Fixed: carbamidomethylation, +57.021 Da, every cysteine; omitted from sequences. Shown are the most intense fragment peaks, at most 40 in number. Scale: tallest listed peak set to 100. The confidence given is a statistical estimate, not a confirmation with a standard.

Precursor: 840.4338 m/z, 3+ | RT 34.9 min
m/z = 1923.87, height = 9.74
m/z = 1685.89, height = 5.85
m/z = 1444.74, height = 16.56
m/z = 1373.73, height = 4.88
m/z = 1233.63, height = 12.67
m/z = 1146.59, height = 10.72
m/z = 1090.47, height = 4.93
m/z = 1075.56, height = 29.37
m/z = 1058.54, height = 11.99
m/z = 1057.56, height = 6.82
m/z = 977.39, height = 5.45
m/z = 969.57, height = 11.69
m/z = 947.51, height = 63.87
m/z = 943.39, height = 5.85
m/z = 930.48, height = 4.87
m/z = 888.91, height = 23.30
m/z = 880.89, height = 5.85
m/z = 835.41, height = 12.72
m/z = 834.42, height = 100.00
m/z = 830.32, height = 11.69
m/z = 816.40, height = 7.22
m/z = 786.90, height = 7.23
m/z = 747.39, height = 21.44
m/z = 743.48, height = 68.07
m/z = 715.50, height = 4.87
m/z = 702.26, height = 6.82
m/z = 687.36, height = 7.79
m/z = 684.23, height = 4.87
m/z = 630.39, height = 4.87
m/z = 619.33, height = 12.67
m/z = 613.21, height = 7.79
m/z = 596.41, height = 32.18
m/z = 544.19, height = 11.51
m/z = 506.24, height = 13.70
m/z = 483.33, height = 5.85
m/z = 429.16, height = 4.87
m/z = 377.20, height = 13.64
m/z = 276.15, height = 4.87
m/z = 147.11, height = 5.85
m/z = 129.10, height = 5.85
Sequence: KQLLLFPESDDSAQLSQIETEK 99%
Modifications: none
Formula: C110H179N27O40
Calculated mass: 2518.2803 Da
Mass error: -0.3 ppm
Bond coverage: 15 of 21
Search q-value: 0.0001
Measured neutral mass: 2518.280 Da
Order not fixed by the main ion series: K1-L4, P7-E8, S9-D11
Peak identities: 129.10 = y1-H2O, 147.11 = y1, 276.15 = y2, 377.20 = y3, 429.16 = internal-PESD, 483.33 = b4, 506.24 = y4, 544.19 = internal-PESDD, 596.41 = b5, 619.33 = y5, 743.48 = b6, 747.39 = y6, 786.90 = b14++, 816.40 = y7-H2O, 834.42 = y7, 888.91 = y16++, 930.48 = y8-NH3, 947.51 = y8, 969.57 = b8, 1057.56 = y9-H2O, 1058.54 = y9-NH3, 1075.56 = y9, 1146.59 = y10, 1233.63 = y11, 1444.74 = b13, 1685.89 = b15, 1923.87 = y17

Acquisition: The biological source of the sample is Actinidia chinensis. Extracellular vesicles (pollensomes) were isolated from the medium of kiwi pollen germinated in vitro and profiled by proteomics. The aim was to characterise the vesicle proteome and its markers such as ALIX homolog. Recorded for this sample: material: extracellular vesicles from pollen; treatment: germinated pollen; medium: germination medium (10% sucrose, boric acid, calcium nitrate). The digesting enzyme was trypsin. What were the spectra measured on? TripleTOF 6600.